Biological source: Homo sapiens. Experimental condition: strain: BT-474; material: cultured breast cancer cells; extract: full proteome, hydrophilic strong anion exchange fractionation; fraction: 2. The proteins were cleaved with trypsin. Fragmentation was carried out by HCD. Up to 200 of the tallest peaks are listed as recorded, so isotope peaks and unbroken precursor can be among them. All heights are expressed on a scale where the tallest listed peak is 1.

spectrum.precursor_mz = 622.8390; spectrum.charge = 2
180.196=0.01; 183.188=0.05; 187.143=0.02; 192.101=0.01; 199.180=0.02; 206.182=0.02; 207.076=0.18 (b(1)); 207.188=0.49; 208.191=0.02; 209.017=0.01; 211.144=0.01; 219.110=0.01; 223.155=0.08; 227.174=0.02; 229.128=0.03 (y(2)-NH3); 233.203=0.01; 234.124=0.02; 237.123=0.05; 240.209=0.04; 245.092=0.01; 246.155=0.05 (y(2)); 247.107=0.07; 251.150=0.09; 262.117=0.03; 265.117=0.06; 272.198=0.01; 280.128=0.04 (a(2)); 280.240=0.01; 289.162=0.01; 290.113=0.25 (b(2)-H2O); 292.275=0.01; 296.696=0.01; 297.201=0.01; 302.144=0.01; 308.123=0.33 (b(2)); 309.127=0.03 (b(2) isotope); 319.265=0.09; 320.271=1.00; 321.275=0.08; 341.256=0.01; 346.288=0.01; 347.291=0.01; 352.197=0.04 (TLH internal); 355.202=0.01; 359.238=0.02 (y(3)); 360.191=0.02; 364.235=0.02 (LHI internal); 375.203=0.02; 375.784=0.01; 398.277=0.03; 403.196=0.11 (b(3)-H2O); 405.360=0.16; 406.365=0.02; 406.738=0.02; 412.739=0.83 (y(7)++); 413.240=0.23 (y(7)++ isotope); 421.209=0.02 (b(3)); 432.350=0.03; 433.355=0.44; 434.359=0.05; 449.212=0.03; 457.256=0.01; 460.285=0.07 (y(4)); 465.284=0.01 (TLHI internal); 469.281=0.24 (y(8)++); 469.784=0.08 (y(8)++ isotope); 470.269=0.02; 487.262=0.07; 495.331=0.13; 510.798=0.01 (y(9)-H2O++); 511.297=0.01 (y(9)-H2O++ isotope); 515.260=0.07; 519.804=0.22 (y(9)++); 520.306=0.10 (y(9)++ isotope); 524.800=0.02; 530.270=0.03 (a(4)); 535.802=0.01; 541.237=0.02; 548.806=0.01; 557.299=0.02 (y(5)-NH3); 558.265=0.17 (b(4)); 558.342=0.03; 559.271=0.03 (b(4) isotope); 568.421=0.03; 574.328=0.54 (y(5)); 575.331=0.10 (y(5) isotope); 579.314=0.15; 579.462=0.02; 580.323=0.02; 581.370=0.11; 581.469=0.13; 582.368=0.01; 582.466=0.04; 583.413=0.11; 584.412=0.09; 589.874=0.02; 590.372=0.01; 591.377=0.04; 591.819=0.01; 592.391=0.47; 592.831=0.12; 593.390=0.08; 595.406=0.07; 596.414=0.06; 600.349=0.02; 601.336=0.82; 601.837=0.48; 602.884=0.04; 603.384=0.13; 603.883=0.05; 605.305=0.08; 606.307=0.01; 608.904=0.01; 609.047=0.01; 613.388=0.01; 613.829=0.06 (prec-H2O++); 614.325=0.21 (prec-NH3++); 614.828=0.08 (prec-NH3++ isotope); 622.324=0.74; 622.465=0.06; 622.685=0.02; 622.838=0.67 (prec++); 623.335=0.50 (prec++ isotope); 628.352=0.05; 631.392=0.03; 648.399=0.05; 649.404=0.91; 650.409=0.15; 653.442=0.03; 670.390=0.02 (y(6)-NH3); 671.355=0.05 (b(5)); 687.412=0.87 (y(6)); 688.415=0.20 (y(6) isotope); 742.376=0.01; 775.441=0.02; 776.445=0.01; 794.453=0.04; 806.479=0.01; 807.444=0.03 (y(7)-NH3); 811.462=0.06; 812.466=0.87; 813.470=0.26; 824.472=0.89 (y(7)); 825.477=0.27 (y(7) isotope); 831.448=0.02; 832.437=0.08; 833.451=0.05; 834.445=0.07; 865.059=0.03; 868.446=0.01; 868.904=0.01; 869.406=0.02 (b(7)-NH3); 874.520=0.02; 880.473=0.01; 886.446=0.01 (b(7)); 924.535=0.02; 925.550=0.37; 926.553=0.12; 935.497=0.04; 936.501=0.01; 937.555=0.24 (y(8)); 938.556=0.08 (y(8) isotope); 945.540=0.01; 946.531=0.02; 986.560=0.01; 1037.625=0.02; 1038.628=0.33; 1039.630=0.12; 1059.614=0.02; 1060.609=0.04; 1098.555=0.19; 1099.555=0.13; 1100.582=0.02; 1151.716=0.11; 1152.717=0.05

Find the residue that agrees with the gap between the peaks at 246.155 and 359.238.
Between the peaks lies a gap of 113.083, matching leucine or isoleucine (L/I), for which the residue mass is 113.084.

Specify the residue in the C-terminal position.
Arginine [R].

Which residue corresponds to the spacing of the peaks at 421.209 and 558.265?
Difference 137.056, in line with histidine (H) (residue mass 137.059).

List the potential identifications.
#1 [+43.0058]-YTLHINTLAR, 99%

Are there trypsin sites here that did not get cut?
None present.

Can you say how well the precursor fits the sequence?
The deviation from the calculated m/z of 622.8409 is -3.1 ppm.

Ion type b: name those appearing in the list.
b1, b2, b3, b4, b5 and b7.

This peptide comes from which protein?
Polyunsaturated fatty acid lipoxygenase ALOX15B (ALOX15B, O15296), residues 408 to 417.